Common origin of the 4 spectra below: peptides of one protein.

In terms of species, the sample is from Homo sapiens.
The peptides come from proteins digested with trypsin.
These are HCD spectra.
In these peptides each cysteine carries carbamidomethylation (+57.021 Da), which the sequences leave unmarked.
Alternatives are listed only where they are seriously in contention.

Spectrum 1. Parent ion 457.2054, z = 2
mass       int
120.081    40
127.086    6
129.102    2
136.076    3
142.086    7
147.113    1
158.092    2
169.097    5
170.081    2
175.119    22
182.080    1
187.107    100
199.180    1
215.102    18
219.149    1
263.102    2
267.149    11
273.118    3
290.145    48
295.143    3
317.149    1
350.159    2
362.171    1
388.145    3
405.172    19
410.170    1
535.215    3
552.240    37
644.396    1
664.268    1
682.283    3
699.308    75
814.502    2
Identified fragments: 120.081 immonium F, 158.092 y1-NH3, 175.119 y1, 187.107 a2, 215.102 b2, 263.102 internal FD, 267.149 internal FF-CO, 273.118 y2-NH3, 290.145 y2, 295.143 internal FF, 350.159 y5²⁺, 362.171 b3, 388.145 y3-NH3, 405.172 y3, 410.170 internal FFD, 535.215 y4-NH3, 552.240 y4, 682.283 y5-NH3, 699.308 y5
Proposed peptide: DVFFDDR 0.99

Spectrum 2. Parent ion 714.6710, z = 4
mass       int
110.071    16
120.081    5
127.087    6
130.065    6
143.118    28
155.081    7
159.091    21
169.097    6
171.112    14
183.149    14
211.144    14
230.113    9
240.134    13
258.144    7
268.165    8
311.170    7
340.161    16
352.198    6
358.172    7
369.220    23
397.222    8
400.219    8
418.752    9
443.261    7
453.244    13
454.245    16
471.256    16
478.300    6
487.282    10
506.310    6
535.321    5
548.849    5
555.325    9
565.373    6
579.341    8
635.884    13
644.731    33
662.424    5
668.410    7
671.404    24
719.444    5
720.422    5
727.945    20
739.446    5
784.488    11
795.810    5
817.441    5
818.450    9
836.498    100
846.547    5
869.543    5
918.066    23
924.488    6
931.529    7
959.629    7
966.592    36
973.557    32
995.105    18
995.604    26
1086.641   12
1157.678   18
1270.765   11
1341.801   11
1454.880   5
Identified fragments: 110.071 immonium H, 127.087 internal GP-CO, 143.118 a2, 155.081 internal GP, 159.091 immonium W, 169.097 internal AP, 171.112 b2, 183.149 internal PL-CO, 211.144 internal PL, 230.113 internal SAA, 240.134 b3-H2O, 258.144 b3, 268.165 internal PGL, 311.170 b4-H2O, 352.198 y3-NH3, 369.220 y3, 397.222 internal PLW, 400.219 b5, 418.752 y8²⁺, 443.261 a6, 453.244 b6-H2O, 454.245 internal PLWG, 471.256 b6, 478.300 internal PPGLL, 487.282 y9²⁺, 555.325 y5, 565.373 internal PGLLLA, 579.341 y11²⁺, 635.884 y12²⁺, 644.731 y19³⁺, 668.410 y6, 671.404 y13²⁺, 727.945 y14²⁺, 739.446 y7, 784.488 y15²⁺, 795.810 y23³⁺, 836.498 y8, 869.543 y17²⁺, 918.066 y18²⁺, 924.488 b10, 966.592 y19²⁺, 973.557 y9, 995.105 y20²⁺, 995.604 y20²⁺ iso1, 1086.641 y10, 1157.678 y11, 1270.765 y12, 1341.801 y13, 1454.880 y14
Proposed peptide: GLSAAAPLWGPPGLLLAIALHPALSVPPR 0.99

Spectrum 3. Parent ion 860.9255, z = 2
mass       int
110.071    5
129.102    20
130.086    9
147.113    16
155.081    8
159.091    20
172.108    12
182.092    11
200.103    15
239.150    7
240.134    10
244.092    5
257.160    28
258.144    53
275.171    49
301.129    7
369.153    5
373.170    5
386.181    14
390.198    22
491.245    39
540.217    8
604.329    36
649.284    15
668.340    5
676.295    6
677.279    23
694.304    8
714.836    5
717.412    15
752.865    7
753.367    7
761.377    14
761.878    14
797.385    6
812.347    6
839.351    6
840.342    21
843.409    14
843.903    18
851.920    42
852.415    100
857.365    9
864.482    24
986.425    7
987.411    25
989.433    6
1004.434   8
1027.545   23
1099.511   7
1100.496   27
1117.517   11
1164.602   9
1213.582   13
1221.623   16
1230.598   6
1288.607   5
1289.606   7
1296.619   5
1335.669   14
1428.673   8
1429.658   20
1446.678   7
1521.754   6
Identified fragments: 110.071 immonium H, 129.102 y1-H2O, 130.086 y1-NH3, 147.113 y1, 159.091 immonium W, 172.108 a2, 182.092 b2-H2O, 200.103 b2, 244.092 internal DQ, 257.160 y2-H2O, 258.144 y2-NH3, 275.171 y2, 301.129 internal WN, 369.153 b3-NH3, 373.170 y3-NH3, 386.181 b3, 390.198 y3, 491.245 y4, 540.217 b5-NH3, 604.329 y5, 668.340 y11²⁺, 676.295 b6-H2O, 677.279 b6-NH3, 694.304 b6, 714.836 b12-H2O²⁺, 717.412 y6, 752.865 y12-NH3²⁺, 753.367 y12-NH3²⁺ iso1, 761.377 y12²⁺, 761.878 y12²⁺ iso1, 839.351 b7-H2O, 840.342 b7-NH3, 851.920 prec-H2O²⁺, 852.415 prec-NH3²⁺, 857.365 b7, 864.482 y7, 986.425 b8-H2O, 987.411 b8-NH3, 1004.434 b8, 1027.545 y8, 1099.511 b9-H2O, 1100.496 b9-NH3, 1117.517 b9, 1164.602 y9, 1213.582 b10-NH3, 1221.623 y10, 1230.598 b10, 1335.669 y11, 1428.673 b12-H2O, 1429.658 b12-NH3, 1446.678 b12, 1521.754 y12
Proposed peptide: QAWNGHYFILTDQK 0.99

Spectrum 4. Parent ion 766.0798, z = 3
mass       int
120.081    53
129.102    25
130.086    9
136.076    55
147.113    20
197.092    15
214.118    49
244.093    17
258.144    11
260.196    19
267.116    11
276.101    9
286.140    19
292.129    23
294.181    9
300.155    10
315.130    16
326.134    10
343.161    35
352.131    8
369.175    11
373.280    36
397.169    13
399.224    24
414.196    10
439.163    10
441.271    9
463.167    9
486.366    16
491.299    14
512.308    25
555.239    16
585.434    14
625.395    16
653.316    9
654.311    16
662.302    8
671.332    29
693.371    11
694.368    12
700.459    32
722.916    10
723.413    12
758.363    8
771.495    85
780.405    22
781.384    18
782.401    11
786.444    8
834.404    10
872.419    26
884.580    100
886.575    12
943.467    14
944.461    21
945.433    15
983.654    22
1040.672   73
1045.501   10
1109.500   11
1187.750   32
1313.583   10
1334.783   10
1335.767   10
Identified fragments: 120.081 immonium F, 129.102 y1-H2O, 130.086 y1-NH3, 136.076 immonium Y, 147.113 y1, 197.092 b2-NH3, 214.118 b2, 244.093 internal NE, 258.144 internal SGL, 260.196 y2, 276.101 internal QM[+15.9949], 286.140 internal ADV, 292.129 internal YQ, 300.155 internal LAD, 315.130 internal NEA, 326.134 b3-NH3, 343.161 b3, 352.131 internal M[+15.9949]FG, 373.280 y3, 397.169 b4-NH3, 399.224 internal VLAD, 414.196 b4, 439.163 internal YQM[+15.9949], 441.271 internal DVIL, 486.366 y4, 585.434 y5, 653.316 b7-H2O, 654.311 b7-NH3, 671.332 b7, 700.459 y6, 722.916 y13-H2O²⁺, 723.413 y13-NH3²⁺, 771.495 y7, 834.404 b8, 884.580 y8, 944.461 b9-H2O, 945.433 b9-NH3, 983.654 y9, 1040.672 y10, 1045.501 b10-CH4SO, 1109.500 b10, 1187.750 y11, 1313.583 b12, 1334.783 y12
Proposed peptide: VNEASGLYQM[+15.9949]FGVLADVILLK 0.99

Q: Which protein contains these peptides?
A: FAD-dependent oxidoreductase domain-containing protein 2 (FOXRED2, Q8IWF2).

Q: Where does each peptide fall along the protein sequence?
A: GLSAAAPLWGPPGLLLAIALHPALSVPPR (2-30), QAWNGHYFILTDQK (156-169), VNEASGLYQMFGVLADVILLK (440-460), DVFFDDR (509-515).

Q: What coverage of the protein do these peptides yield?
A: The coverage comes to 71 of 684 residues, or 10%.